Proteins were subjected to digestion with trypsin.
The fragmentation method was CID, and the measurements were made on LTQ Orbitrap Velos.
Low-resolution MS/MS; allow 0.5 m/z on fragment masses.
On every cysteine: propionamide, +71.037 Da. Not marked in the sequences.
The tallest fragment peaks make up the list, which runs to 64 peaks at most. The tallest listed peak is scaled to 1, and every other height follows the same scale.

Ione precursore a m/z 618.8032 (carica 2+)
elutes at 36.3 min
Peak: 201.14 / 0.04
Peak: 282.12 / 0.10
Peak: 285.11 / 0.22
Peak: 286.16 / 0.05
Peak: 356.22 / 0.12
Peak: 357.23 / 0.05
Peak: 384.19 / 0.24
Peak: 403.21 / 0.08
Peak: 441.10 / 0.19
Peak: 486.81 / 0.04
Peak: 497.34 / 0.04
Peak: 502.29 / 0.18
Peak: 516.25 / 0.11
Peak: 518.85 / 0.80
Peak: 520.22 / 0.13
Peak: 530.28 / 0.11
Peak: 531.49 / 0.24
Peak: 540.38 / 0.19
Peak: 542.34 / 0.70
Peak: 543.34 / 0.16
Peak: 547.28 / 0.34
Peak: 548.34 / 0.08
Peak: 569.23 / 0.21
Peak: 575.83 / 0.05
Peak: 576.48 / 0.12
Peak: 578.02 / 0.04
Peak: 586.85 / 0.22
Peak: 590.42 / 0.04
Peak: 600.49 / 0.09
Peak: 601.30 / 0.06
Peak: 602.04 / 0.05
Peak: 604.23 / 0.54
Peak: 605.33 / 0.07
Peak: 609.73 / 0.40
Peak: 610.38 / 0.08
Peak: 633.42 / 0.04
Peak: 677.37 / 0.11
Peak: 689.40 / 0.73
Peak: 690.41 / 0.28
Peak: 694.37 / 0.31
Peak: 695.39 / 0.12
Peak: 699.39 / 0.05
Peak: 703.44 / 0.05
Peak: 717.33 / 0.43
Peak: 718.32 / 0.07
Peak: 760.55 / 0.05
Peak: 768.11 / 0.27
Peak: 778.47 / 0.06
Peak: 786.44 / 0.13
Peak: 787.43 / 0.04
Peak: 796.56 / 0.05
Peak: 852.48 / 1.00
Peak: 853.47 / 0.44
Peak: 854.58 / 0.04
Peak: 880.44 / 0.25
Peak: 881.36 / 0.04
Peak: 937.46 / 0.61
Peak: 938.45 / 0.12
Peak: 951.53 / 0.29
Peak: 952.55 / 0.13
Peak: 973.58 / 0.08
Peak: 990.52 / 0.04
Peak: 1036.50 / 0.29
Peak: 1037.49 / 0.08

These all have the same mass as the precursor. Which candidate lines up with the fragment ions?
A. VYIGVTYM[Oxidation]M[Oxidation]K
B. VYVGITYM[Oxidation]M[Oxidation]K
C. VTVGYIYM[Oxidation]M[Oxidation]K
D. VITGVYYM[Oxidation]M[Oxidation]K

The answer is VTVGYIYM[Oxidation]M[Oxidation]K, option C. How many b and y ions match? 5 for A, 5 for B, 13 for C and 6 for D.

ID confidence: 99%
Peak annotations: 201.14 b2, 282.12 b3-H2O, 357.23 b4, 441.10 y3, 502.29 b5-H2O, 518.85 y8 2+, 520.22 b5, 569.23 y9 2+, 604.23 y4, 609.73 parent-H2O 2+, 633.42 b6, 699.39 y5-H2O, 717.33 y5, 718.32 y5 iso1, 778.47 b7-H2O, 796.56 b7, 880.44 y6, 881.36 y6 iso1, 937.46 y7, 938.45 y7 iso1, 1036.50 y8, 1037.49 y8 iso1